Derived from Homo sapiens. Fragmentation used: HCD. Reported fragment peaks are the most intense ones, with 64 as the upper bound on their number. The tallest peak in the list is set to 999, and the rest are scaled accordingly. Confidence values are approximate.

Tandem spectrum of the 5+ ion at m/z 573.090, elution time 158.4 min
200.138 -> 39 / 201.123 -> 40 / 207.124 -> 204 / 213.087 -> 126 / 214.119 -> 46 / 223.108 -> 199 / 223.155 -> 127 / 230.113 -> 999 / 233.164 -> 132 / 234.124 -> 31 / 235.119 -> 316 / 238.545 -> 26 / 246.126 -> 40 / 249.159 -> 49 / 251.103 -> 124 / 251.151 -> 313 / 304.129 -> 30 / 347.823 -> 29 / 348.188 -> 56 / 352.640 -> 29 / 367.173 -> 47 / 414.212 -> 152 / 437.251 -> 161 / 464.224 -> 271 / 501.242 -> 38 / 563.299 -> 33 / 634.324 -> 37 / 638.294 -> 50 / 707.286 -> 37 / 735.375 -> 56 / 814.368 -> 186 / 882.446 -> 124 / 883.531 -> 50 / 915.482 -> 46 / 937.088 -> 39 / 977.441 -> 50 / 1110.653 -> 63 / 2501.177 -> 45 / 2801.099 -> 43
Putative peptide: ASYIHLQGSDLRPQFHQFTAVPHPN with an M+1 precursor
Match probability: 65%
Other candidates: ASYIHLQ[Deamidated]GSDLRPQFHQFTAVPHPN, probability 10%; ASYIHLQGSDLRPQ[Deamidated]FHQFTAVPHPN, probability 10%; ASYIHLQGSDLRPQFHQ[Deamidated]FTAVPHPN, probability 5%
Source protein: Serine/threonine-protein phosphatase 5 (PPP5C, P53041) | Position in protein: 459-483 | Taxon: Homo sapiens
Fragment matches (top candidate): y2 at 230.11, y3 at 367.17, y4 at 464.22, y5 at 563.30, y6 at 634.32, y7 at 735.38, y8 at 882.45, y2-NH3 at 213.09, b3-H2O at 304.13, internal YIH at 414.21, internal SYIH at 501.24